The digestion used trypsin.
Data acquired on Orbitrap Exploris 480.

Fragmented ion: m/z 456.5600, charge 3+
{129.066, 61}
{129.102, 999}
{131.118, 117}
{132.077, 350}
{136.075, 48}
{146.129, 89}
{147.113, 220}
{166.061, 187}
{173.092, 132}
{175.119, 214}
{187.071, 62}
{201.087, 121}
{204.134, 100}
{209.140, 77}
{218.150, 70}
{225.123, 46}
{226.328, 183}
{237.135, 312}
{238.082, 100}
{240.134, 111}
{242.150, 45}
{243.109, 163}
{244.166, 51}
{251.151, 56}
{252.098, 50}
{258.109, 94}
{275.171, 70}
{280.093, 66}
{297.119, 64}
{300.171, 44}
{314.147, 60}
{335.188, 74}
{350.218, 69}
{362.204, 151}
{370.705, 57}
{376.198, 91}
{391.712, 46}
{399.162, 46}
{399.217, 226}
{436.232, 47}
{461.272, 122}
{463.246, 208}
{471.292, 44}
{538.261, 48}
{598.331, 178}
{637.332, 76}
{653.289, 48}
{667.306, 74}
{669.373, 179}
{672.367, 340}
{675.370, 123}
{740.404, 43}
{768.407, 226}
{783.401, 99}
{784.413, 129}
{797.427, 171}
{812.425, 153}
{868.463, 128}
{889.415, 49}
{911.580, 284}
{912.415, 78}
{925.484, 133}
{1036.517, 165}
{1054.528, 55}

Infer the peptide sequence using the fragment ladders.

Precursor (3+) at m/z 456.5600: neutral mass 1366.658 Da.

y fragments, read from the C-terminus, starting with one water and one proton (19.018):
y1 147.113: +128.095 = K
y2 204.134: +57.021 = G
y3 275.171: +71.037 = A
y4 362.204: +87.033 = S
y5 461.272: +99.068 = V
y6 598.331: +137.059 = H
y7 669.373: +71.042 = A
y8 740.404: +71.031 = A
y9 797.427: +57.023 = G
y10 868.463: +71.036 = A
y11 925.484: +57.021 = G
y12 1054.528: +129.044 = E
Beyond the last y ion, up to the whole peptide (MH+): 313.14 = an unread stretch

b ions, from the N-terminus, starting at a proton (1.007):
b2 243.109: +242.102 = a gap that may be N + Q (this step gives no order)
b3 314.147: +71.038 = A

So far the sequence reads [242.102]AEGAGAAHVSAGK, with masses in place of the unread parts.

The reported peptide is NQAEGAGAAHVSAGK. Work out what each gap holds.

The gap of 242.102 is NQ, calculated 242.102.
Whole peptide: calculated 1366.659 Da, measured 1366.658.

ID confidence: near certain
What each peak is:
147.113 → y1
204.134 → y2
275.171 → y3
362.204 → y4
461.272 → y5
598.331 → y6
669.373 → y7
335.188 → y7++
740.404 → y8
370.705 → y8++
797.427 → y9
399.217 → y9++
868.463 → y10
925.484 → y11
463.246 → y11++
1054.528 → y12
243.109 → b2
314.147 → b3
129.102 → y1-H2O
173.092 → y4-NH3++
1036.517 → y12-H2O
297.119 → b3-NH3
258.109 → internal-AEG